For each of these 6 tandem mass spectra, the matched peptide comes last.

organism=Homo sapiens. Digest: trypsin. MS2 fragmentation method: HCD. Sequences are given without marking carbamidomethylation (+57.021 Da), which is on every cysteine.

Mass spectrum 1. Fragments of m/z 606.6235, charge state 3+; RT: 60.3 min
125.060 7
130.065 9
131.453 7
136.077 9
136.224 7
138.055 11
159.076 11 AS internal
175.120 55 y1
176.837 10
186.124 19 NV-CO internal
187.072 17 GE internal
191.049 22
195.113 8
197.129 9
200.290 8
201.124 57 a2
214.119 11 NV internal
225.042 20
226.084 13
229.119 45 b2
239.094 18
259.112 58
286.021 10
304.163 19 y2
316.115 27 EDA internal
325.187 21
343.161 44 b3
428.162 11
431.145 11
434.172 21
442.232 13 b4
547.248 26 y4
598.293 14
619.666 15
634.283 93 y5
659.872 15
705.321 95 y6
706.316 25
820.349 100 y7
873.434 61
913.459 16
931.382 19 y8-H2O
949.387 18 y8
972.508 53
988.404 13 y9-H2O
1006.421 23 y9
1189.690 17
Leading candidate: VENVLSGLGEDASNEER (confidence 0.99)
PTMs: none
Monoisotopic mass: 1816.8439 Da

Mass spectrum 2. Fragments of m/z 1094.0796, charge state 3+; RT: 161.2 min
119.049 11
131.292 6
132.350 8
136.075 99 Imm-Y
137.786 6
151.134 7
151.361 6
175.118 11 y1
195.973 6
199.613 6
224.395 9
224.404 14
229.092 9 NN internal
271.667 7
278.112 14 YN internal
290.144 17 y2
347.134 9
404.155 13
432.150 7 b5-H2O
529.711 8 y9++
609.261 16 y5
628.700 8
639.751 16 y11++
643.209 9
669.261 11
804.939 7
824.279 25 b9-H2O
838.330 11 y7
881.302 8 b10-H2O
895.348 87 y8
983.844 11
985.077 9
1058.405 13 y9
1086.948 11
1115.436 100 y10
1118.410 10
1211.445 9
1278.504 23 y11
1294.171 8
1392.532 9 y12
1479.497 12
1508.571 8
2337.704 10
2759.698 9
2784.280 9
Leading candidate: GGDGYDGGYGGFDDYGGYNNYGYGNDGFDDR via the M+1 peak (confidence 0.90)
PTMs: none
Monoisotopic mass: 3278.2034 Da

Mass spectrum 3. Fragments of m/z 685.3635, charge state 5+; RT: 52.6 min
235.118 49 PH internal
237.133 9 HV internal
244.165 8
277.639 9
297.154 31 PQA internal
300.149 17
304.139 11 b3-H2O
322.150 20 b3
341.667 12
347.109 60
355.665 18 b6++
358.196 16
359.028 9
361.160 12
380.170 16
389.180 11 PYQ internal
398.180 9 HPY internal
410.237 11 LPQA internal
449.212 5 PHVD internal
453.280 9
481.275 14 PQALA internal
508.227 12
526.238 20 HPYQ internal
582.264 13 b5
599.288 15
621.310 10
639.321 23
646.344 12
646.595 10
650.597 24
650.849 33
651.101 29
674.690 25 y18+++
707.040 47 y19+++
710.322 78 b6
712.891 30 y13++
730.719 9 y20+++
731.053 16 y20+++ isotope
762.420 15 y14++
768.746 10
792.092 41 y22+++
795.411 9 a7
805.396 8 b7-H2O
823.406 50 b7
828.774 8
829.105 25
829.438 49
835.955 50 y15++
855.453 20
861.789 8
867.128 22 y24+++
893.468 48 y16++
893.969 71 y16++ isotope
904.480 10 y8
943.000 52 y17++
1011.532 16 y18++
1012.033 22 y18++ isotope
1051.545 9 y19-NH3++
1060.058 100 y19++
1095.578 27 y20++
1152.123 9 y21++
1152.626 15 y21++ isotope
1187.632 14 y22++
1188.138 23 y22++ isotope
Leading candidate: SPHPYQLPQALAPHVDFVGGLHRFPPTSSLR via the M+1 peak (confidence 0.90)
PTMs: none
Monoisotopic mass: 3420.7844 Da

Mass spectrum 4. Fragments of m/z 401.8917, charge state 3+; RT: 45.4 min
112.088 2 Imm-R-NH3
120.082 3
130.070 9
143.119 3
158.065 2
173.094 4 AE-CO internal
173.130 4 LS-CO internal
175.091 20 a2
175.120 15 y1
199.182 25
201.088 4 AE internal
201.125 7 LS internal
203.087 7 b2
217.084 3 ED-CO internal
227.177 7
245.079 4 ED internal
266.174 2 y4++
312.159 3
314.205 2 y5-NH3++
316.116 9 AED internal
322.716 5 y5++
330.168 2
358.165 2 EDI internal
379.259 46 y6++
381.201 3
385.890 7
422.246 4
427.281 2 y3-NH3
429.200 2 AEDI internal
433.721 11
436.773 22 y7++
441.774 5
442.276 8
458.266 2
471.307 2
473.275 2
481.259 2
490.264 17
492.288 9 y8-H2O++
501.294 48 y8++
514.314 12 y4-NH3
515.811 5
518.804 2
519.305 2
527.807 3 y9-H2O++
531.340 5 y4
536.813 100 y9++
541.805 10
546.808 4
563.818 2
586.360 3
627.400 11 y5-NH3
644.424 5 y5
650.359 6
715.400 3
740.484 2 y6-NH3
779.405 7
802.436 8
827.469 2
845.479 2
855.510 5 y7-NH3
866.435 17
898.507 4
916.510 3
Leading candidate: MAEDILSLRR (confidence 0.99)
PTMs: none
Monoisotopic mass: 1202.6441 Da
Further peaks fit a co-eluting peptide: LLLSELDM[Oxidation]KK, 3+, precursor 402.57. Ions: b2 227.177, y3 422.246, y5 650.359, y6 779.405, y7 866.435

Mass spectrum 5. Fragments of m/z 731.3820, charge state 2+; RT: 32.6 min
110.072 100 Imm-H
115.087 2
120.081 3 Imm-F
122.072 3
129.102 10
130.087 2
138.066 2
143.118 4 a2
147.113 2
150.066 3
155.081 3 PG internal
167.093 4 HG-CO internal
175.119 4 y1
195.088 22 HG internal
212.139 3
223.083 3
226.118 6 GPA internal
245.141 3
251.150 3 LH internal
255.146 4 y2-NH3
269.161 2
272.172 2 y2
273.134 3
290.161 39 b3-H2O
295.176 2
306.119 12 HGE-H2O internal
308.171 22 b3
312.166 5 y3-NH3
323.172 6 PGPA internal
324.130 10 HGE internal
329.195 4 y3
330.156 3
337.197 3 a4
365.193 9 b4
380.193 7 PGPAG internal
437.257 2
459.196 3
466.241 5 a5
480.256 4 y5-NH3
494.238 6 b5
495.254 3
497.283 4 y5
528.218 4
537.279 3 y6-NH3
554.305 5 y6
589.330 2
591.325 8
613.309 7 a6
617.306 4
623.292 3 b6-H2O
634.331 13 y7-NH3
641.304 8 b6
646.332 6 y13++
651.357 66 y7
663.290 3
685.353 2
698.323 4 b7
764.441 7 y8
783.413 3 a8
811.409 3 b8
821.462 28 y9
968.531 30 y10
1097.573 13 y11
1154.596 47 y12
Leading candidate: GLHGEFGLPGPAGPR (confidence 0.99)
PTMs: none
Monoisotopic mass: 1460.7524 Da

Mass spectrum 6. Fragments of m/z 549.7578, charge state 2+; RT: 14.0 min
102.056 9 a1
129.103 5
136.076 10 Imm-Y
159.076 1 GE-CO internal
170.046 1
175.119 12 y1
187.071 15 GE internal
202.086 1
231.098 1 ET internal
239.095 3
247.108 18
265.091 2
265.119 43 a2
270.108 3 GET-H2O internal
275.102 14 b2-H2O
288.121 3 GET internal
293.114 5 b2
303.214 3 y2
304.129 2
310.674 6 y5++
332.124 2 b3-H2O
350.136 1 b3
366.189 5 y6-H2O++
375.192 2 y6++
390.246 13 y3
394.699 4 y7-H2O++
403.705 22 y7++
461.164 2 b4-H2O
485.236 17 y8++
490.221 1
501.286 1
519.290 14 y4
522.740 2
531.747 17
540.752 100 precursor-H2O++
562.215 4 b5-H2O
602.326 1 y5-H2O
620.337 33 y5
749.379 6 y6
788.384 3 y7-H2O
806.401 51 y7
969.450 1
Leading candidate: EYGETESKR (confidence 0.99)
PTMs: none
Monoisotopic mass: 1097.4989 Da